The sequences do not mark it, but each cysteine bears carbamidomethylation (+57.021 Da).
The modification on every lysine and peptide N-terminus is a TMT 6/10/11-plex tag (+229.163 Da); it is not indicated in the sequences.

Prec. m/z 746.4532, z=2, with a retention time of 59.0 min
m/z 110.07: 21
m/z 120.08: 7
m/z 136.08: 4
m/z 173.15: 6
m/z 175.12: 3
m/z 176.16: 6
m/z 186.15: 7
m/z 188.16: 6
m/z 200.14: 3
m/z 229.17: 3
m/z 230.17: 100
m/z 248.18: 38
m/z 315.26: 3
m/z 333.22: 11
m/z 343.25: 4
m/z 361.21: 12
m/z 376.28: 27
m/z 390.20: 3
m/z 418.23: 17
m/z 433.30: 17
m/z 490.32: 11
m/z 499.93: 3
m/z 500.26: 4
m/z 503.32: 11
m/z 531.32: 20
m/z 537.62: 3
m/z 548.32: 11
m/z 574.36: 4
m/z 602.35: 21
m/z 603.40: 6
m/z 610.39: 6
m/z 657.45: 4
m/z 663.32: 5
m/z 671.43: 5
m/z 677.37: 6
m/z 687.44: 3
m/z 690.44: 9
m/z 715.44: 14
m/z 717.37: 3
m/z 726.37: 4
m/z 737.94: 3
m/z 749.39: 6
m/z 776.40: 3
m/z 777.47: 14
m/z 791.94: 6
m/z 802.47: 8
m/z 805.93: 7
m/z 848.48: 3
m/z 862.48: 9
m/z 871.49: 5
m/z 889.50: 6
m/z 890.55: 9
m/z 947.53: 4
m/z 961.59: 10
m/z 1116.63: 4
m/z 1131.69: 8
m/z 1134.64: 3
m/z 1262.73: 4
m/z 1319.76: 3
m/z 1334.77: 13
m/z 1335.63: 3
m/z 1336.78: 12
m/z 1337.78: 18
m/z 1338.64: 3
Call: MGLALSSLNK
Assignment confidence: 99%
Other possibilities: none in contention
Mods: only the fixed ones
Monoisotopic mass: 1490.8896 Da
Precursor mass error: +1.5 ppm
Explained intensity: 54%
Bond coverage: 9 of 9
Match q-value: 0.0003
Protein match: Small glutamine-rich tetratricopeptide repeat-containing protein alpha (Sgta, Q8BJU0)
Taxon: Mus musculus
Precursor neutral mass: 1490.892 Da
Order not fixed by the main ion series: none
Fragment assignments: 230.17 intact tag, 376.28 y(1), 602.35 b(4), 531.32 b(3), 418.23 b(2), 777.47 y(5), 715.44 b(5), 361.21 b(1), 490.32 y(2), 333.22 a(1), 503.32 a(3), 961.59 y(7), 690.44 y(4), 890.55 y(6), 1131.69 y(9), 802.47 b(6), 889.50 b(7), 603.40 y(3), 871.49 b(7)-H2O, 574.36 a(4), 1116.63 b(9), 737.94 parent-NH3(2+), 687.44 a(5)

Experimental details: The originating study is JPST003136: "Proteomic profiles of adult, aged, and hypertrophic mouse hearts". Sampled organism(s): Mus musculus. Sample details: strain: C57BL/6J; material: heart left ventricle. Cleavage enzyme: trypsin. MS/MS on Q Exactive, fragmentation by HCD.